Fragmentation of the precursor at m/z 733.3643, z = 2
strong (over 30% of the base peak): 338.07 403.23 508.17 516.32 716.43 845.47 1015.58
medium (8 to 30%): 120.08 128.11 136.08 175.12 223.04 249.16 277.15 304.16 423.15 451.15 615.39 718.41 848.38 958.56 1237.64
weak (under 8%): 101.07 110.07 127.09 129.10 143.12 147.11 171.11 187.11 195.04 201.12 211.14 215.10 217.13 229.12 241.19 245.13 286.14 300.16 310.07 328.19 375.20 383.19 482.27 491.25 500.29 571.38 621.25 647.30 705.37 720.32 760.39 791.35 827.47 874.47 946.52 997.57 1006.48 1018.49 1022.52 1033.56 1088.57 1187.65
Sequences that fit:
  C[+47.9847]ADLGLETVIVER | 0.85
  anything else | 0.15
Chemical formula: C60H104N16O24S
Share of listed intensity explained: 69%
Cleavages seen: 11 of 12
Neutral mass: 1464.714 Da
Annotated peaks: 143.12 [internal-LG-CO]; 171.11 [internal-LG]; 175.12 [y1]; 195.04 [a2]; 201.12 [internal-TV]; 223.04 [b2]; 229.12 [internal-DL]; 300.16 [internal-ADL]; 304.16 [y2]; 310.07 [a3]; 338.07 [b3]; 403.23 [y3]; 423.15 [a4]; 451.15 [b4]; 508.17 [b5]; 516.32 [y4]; 615.39 [y5]; 621.25 [b6]; 716.43 [y6]; 827.47 [y7-H2O]; 845.47 [y7]; 958.56 [y8]; 997.57 [y9-H2O]; 1015.58 [y9]

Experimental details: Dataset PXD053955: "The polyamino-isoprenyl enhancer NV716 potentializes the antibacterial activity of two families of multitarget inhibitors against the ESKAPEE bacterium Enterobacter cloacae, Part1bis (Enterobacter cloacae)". The analysed material came from Enterobacter cloacae. Experimental condition: strain: ATCC 23355; material: cell lysate; extract: streptavidin enrichment of click-labelled proteins. Protease used: trypsin. Which instrument? Q Exactive Plus. Multiply charged fragments may be listed at their singly charged m/z, since the data were charge-deconvoluted.